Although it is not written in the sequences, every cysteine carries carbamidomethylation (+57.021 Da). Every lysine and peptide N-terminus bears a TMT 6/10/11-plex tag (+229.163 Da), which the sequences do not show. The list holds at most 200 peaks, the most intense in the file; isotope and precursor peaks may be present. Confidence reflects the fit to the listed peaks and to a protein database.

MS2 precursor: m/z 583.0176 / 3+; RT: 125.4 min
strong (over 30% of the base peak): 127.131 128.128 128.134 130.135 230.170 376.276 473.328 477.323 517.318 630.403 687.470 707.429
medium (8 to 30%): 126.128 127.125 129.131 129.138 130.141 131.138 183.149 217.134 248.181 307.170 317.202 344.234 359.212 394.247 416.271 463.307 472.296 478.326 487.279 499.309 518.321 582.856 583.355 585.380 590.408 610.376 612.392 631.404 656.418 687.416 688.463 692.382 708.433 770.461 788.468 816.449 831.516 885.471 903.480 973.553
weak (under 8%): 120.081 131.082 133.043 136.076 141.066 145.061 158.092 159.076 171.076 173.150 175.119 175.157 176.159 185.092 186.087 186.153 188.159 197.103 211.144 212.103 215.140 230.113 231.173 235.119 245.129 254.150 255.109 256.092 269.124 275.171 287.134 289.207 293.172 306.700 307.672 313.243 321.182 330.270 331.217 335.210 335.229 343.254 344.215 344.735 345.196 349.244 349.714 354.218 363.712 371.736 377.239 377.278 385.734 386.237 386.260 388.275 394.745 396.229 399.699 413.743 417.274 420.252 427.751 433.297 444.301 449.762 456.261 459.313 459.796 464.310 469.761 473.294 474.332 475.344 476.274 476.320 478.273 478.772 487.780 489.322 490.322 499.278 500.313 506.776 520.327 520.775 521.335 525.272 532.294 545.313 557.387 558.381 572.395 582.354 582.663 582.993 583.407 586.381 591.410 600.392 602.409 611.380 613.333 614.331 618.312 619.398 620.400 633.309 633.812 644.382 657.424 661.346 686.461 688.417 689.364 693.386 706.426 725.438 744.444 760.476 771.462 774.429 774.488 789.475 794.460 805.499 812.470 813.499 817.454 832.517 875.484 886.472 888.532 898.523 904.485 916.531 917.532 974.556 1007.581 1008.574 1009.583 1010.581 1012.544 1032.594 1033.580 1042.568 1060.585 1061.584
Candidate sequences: {"SVTLGTQGSPITK": "99%"}
Elemental formula: C71[13C]8H137N17[15N]2O24
Calculated mass: 1746.0293 Da
Bonds covered: 11 of 12
Stretches of unproven order: G5-T6
Matched peaks: 126.13 reporter ion; 127.13 reporter ion; 127.13 reporter ion; 128.13 reporter ion; 128.13 reporter ion; 129.13 reporter ion; 129.14 reporter ion; 130.14 reporter ion; 130.14 reporter ion; 131.08 GT-CO internal; 131.14 reporter ion; 141.07 GT-H2O internal; 145.06 GS internal; 158.09 QG-CO internal; 159.08 GT internal; 183.15 PI-CO internal; 185.09 SP internal; 186.09 QG internal; 211.14 PI internal; 212.10 TQ-H2O internal; 215.14 TL internal; 230.11 TQ internal; 230.17 intact tag; 231.17 intact tag iso1; 269.12 GTQ-H2O internal; 287.13 GTQ internal; 289.21 a1; 317.20 b1; 335.23 y4-H2O++; 344.23 y4++; 344.74 y4++ iso1; 376.28 y1; 377.28 y1 iso1; 388.28 a2; 416.27 b2; 417.27 b2 iso1; 459.31 y2-H2O; 477.32 y2; 478.33 y2 iso1; 489.32 a3; 499.31 b3-H2O; 500.31 b3-H2O iso1; 517.32 b3; 518.32 b3 iso1; 572.40 y3-H2O; 590.41 y3; 591.41 y3 iso1; 602.41 a4; 612.39 b4-H2O; 630.40 b4; 631.40 b4 iso1; 760.48 a6; 770.46 b6-H2O; 771.46 b6-H2O iso1; 774.49 y5; 788.47 b6; 789.48 b6 iso1; 813.50 y6-H2O; 831.52 y6; 832.52 y6 iso1; 888.53 a7; 898.52 b7-H2O; 916.53 b7; 917.53 b7 iso1; 973.55 b8; 974.56 b8 iso1; 1032.59 a9; 1042.57 b9-H2O; 1060.59 b9; 1061.58 b9 iso1
Probably mixed in: ELLACSHPFSK/3 at m/z 582.99, with 463.31 y2; 472.30 b2; 585.38 b3; 610.38 y3; 656.42 b4; 707.43 y4; 816.45 b5; 903.48 b6

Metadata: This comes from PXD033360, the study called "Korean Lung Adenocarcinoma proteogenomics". This one is from Homo sapiens. Sample details: material: lung tissue; clinical group: never-smoker lung adenocarcinoma without EGFR or ALK alteration; extract: tryptic peptides, high-pH reversed-phase fraction, global proteome; fraction: 10. Proteins were digested with trypsin. Mass spectrometer: Q Exactive. Fragmentation method: HCD.